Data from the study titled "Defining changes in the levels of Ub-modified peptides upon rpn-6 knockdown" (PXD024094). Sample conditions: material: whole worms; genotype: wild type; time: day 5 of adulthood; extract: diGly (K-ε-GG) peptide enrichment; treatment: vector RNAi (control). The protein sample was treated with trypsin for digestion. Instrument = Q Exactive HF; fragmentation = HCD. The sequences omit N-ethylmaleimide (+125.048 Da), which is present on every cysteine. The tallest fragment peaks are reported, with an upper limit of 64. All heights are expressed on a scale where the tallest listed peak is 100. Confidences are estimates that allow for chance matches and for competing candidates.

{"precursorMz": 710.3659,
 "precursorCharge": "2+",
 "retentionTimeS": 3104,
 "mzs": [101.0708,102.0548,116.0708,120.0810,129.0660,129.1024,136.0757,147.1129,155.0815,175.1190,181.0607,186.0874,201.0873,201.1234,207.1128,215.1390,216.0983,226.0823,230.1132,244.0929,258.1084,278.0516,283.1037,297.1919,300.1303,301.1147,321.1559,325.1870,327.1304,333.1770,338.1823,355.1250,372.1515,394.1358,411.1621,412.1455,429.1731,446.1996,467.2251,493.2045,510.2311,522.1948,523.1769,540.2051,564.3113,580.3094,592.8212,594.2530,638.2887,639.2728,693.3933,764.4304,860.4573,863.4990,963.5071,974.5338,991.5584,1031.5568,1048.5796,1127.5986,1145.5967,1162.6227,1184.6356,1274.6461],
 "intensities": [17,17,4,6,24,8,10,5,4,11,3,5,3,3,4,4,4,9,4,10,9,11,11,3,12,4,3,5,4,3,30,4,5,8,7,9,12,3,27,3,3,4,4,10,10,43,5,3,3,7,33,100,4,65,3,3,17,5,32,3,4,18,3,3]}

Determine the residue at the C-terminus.
Arginine, R.

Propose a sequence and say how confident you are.
GAENGQVAIIEYR
P(correct): 99%

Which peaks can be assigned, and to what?
  101.07 a_2
  102.05 E immonium
  129.07 b_2
  136.08 Y immonium
  175.12 y_1
  186.09 int GQ
  201.09 int AE
  216.10 int EN-CO
  226.08 int EN-H2O
  230.11 a_3
  244.09 int EN
  258.11 b_3
  283.10 int ENG-H2O
  300.13 int NGQ
  301.11 int ENG
  321.16 y_2-NH3
  338.18 y_2
  355.13 b_4-NH3
  372.15 b_4
  411.16 b_5-H2O
  412.15 b_5-NH3
  429.17 b_5
  467.23 y_3
  540.21 b_6-NH3
  580.31 y_4
  638.29 b_7-H2O
  639.27 b_7-NH3
  693.39 y_5
  764.43 y_6
  863.50 y_7
  974.53 y_8-NH3
  991.56 y_8
  1031.56 y_9-NH3
  1048.58 y_9
  1145.60 y_10-NH3
  1162.62 y_10
  1274.65 y_11-NH3

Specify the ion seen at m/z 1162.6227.
m/z 1162.6227 corresponds to y_10, i.e. the last 10 residues (NGQVAIIEYR), charge 1+.

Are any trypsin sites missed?
Missed cleavages: none.